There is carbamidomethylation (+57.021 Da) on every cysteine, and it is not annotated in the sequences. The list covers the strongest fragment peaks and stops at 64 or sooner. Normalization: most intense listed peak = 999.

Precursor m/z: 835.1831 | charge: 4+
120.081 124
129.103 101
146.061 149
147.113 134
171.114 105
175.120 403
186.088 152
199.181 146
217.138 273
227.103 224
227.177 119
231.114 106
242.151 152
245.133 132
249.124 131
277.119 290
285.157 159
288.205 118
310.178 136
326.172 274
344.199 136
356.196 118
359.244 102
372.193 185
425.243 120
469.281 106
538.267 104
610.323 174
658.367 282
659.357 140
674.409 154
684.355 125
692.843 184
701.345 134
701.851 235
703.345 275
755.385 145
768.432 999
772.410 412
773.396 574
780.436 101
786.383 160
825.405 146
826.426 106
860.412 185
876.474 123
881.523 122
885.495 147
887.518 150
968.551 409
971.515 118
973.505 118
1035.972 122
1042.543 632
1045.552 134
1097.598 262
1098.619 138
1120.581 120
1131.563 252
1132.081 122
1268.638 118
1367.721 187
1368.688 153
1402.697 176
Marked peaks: 175.120 y1, 288.205 y2, 359.244 y3, 658.367 y6, 772.410 y7, 885.495 y8, 1402.697 y13, 701.851 y13^2, 227.177 b2, 971.515 b8, 1042.543 b9, 1268.638 b11, 1367.721 b12, 684.355 b12^2, 876.474 b16^2, 755.385 y7-NH3, 692.843 y13-H2O^2, 703.345 b6-H2O, 199.181 a2, 285.157 internal-ING, 326.172 internal-PEV, 425.243 internal-PEVV
What it could be:
  LLEYMAHIAPEVVGQ[Deamidated]VAIPMTGMINGNQAIR (prob. 0.50)
  LLEYMAHIAPEVVGQVAIPMTGMINGNQAIR with an M+1 precursor (prob. 0.35)
A deamidated peptide is hard to tell from a heavier isotope of the unmodified one.
Measured neutral mass: 3336.703 Da

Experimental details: organism=Homo sapiens. The peptides result from digestion with trypsin. Fragmentation: HCD.